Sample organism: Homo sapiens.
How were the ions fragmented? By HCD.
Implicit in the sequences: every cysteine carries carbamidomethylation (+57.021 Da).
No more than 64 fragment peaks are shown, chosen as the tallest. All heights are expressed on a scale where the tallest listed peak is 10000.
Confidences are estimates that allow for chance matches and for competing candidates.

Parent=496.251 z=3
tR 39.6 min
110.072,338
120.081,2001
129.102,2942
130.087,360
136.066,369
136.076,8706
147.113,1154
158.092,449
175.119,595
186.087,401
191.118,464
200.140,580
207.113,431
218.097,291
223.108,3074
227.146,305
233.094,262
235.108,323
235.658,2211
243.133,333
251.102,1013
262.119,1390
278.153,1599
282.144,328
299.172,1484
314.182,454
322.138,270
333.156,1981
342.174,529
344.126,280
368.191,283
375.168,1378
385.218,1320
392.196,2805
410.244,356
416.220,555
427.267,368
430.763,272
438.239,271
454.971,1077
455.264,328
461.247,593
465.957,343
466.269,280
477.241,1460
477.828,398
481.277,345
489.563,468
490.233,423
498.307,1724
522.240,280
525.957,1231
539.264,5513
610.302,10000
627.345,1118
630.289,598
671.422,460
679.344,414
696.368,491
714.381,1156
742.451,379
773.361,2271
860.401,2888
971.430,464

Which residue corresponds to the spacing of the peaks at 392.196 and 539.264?
A gap of 147.068 fits phenylalanine (F), residue mass 147.068.

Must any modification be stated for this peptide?
Nope.

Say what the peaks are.
y1	147.11
y2	278.15
y3	392.20
y4	539.26
y5	610.30
y6	773.36
y7	860.40
b2	200.14
b3	314.18
b4	385.22
b5	498.31
b6	627.35
b7	714.38
y1-H2O	129.10
y1-NH3	130.09
y3-NH3	375.17
y4-NH3	522.24
y8-H2O	971.43
b4-NH3	368.19
b5-NH3	481.28
b7-H2O	696.37
NA-CO internal	158.09
NA internal	186.09
YA-CO internal	207.11
SY-CO internal	223.11
SY-H2O internal	233.09
YA internal	235.11
LE internal	243.13
SY internal	251.10
FN internal	262.12
NAL internal	299.17
SYA internal	322.14
AFN internal	333.16
KNAL internal	427.27
Imm-F	120.08
Imm-Y	136.08

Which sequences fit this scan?
AKNALESYAFNMK (confidence 99%)

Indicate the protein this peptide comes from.
Heat shock 70 kDa protein 1-like (HSPA1L, P34931), residues 540 to 552 (not unique: other genes encoding it, 2).